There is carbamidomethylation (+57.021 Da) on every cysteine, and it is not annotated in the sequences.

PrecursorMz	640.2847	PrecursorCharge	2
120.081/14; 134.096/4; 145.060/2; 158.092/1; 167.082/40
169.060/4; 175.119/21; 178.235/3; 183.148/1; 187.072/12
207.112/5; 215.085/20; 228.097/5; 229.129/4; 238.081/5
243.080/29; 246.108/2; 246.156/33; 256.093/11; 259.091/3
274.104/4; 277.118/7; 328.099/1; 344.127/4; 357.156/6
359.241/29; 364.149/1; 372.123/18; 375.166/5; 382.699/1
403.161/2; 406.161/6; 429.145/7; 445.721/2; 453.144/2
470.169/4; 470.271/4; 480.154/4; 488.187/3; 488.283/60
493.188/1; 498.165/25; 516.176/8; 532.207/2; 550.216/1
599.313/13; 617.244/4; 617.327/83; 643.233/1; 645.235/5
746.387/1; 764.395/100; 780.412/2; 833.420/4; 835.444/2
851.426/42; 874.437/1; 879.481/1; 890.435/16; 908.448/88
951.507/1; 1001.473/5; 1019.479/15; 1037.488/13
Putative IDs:
- [Gln->pyro-Glu]-QMEGSFEEIAR | 99%
Modifications: cyclisation to pyroglutamate on the N-terminus; Elemental formula: C54H82N14O20S; Matched intensity: 86%; Backbone bonds with an ion: 9 of 10; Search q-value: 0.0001; Order taken from the database: Q1-M2
What each peak is:
120.081/14 (immonium F); 134.096/4 (unknown); 145.060/2 (int. GS); 158.092/1 (y1-NH3); 167.082/40 (unknown)
169.060/4 (int. EG-H2O); 175.119/21 (y1); 178.235/3 (unknown); 183.148/1 (unknown); 187.072/12 (int. EG)
207.112/5 (unknown); 215.085/20 (a2); 228.097/5 (unknown); 229.129/4 (y2-NH3); 238.081/5 (unknown)
243.080/29 (b2); 246.108/2 (unknown); 246.156/33 (y2); 256.093/11 (int. EGS-H2O); 259.091/3 (int. EE)
274.104/4 (int. EGS); 277.118/7 (int. FE); 328.099/1 (unknown); 344.127/4 (a3); 357.156/6 (unknown)
359.241/29 (y3); 364.149/1 (int. SFE); 372.123/18 (b3); 375.166/5 (unknown); 382.699/1 (y6²⁺)
403.161/2 (unknown); 406.161/6 (int. FEE); 429.145/7 (b4); 445.721/2 (y8-H2O²⁺); 453.144/2 (unknown)
470.169/4 (unknown); 470.271/4 (y4-H2O); 480.154/4 (unknown); 488.187/3 (unknown); 488.283/60 (y4)
493.188/1 (unknown); 498.165/25 (b5-H2O); 516.176/8 (b5); 532.207/2 (unknown); 550.216/1 (unknown)
599.313/13 (y5-H2O); 617.244/4 (unknown); 617.327/83 (y5); 643.233/1 (unknown); 645.235/5 (b6-H2O)
746.387/1 (y6-H2O); 764.395/100 (y6); 780.412/2 (unknown); 833.420/4 (y7-H2O); 835.444/2 (unknown)
851.426/42 (y7); 874.437/1 (unknown); 879.481/1 (unknown); 890.435/16 (y8-H2O); 908.448/88 (y8)
951.507/1 (unknown); 1001.473/5 (unknown); 1019.479/15 (y9-H2O); 1037.488/13 (y9)

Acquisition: The study covers Spodoptera frugiperda and Trichoplusia ni. Sample conditions: strain: High Five; material: cells; extract: tryptic peptides, high pH reversed-phase prefractionated; method: MaxQuant Andromeda peak list, HCD FTMS. Peptides were produced with trypsin as the protease. Charge deconvolution was applied to those fragments whose charge was readable.